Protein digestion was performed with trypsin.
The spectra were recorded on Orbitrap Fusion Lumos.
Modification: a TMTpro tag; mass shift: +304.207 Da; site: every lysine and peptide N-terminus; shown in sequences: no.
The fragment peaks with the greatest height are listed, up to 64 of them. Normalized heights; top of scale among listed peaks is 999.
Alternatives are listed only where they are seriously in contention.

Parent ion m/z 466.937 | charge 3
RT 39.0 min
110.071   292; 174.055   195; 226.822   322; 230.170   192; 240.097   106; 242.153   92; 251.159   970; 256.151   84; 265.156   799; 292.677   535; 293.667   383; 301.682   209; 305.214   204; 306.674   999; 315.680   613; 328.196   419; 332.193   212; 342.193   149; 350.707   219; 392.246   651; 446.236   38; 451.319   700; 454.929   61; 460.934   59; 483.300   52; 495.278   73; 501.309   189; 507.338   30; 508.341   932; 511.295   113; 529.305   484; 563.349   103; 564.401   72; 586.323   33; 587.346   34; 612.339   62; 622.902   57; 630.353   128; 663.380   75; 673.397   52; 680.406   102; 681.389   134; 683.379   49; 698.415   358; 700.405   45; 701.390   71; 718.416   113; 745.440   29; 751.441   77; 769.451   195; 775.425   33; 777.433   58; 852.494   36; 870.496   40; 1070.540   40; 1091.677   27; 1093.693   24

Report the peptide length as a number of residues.
Residue count: 7.

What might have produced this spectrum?
SHTAW[Trp->Kynurenin]GK 0.90

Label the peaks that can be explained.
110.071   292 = imm H; 174.055   195 = ?; 226.822   322 = ?; 230.170   192 = ?; 240.097   106 = ?; 242.153   92 = ?; 251.159   970 = ?; 256.151   84 = b2-H2O^2+; 265.156   799 = b2^2+; 292.677   535 = ?; 293.667   383 = ?; 301.682   209 = ?; 305.214   204 = intact tag; 306.674   999 = b3-H2O^2+; 315.680   613 = b3^2+; 328.196   419 = ?; 332.193   212 = ?; 342.193   149 = b4-H2O^2+; 350.707   219 = ?; 392.246   651 = b1; 446.236   38 = b5^2+; 451.319   700 = y1; 454.929   61 = ?; 460.934   59 = prec-H2O^3+; 483.300   52 = ?; 495.278   73 = y6-H2O^2+; 501.309   189 = a2; 507.338   30 = ?; 508.341   932 = y2; 511.295   113 = b2-H2O; 529.305   484 = b2; 563.349   103 = ?; 564.401   72 = ?; 586.323   33 = ?; 587.346   34 = ?; 612.339   62 = b3-H2O; 622.902   57 = ?; 630.353   128 = b3; 663.380   75 = ?; 673.397   52 = a4; 680.406   102 = y3-H2O; 681.389   134 = y3-NH3; 683.379   49 = b4-H2O; 698.415   358 = y3; 700.405   45 = ?; 701.390   71 = b4; 718.416   113 = ?; 745.440   29 = ?; 751.441   77 = y4-H2O; 769.451   195 = y4; 775.425   33 = ?; 777.433   58 = ?; 852.494   36 = y5-H2O; 870.496   40 = y5; 1070.540   40 = ?; 1091.677   27 = ?; 1093.693   24 = ?

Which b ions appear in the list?
b1, b2, b3, b4 and b5.

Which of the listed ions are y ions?
y1, y2, y3, y4 and y5.

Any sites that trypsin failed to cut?
No site was missed.